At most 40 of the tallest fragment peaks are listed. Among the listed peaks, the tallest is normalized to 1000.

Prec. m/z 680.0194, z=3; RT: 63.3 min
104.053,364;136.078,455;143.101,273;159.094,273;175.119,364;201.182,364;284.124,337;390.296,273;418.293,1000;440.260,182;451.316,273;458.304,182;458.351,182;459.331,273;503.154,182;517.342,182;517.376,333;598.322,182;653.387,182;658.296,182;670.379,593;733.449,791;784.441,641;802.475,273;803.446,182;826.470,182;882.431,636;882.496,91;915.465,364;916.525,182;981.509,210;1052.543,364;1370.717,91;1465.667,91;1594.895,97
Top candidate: [+304.2054]-LVTDC[+45.9877]VAAMNPDAVLR
Estimated confidence: very high
Runners-up: none
Modified residues: an iTRAQ 8-plex tag on the N-terminus and methylthio (MMTS) blocking on C5
Chemical formula: C79[13C]7H148N23[15N]O26S3
Calculated monoisotopic mass: 2037.0364 Da
Explained intensity: 57%
From protein: 3'(2'),5'-bisphosphate nucleotidase 1 (BPNT1, O95861)
Residues: 202-217
Taxon: Homo sapiens
Order taken from the database: V2-D4, P11-D12, A13-L15
Peak annotations:
y1 +R 175.119
y4 +AVL 458.304
y6 +PD 670.379
y7 +N 784.441
y8 +M 915.465
b1 +[+304.2054]-L 418.293
b4 +VTD 733.449
b5 +C[+45.9877] 882.431
b6 +V 981.509
b7 +A 1052.543
a1 390.296
internal-PDA 284.124
imm(M) 104.053

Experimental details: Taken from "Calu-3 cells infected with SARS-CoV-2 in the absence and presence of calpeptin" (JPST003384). The sample analysed here came from Homo sapiens. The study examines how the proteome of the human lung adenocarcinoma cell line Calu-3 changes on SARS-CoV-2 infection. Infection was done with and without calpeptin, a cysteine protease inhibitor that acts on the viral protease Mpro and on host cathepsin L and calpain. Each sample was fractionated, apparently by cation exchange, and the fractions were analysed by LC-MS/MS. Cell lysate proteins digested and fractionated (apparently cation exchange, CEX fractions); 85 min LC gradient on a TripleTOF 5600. Sample conditions: strain: Calu-3; material: cells. Digestion was done with trypsin. The mass spectrometer used for acquisition was TripleTOF 5600.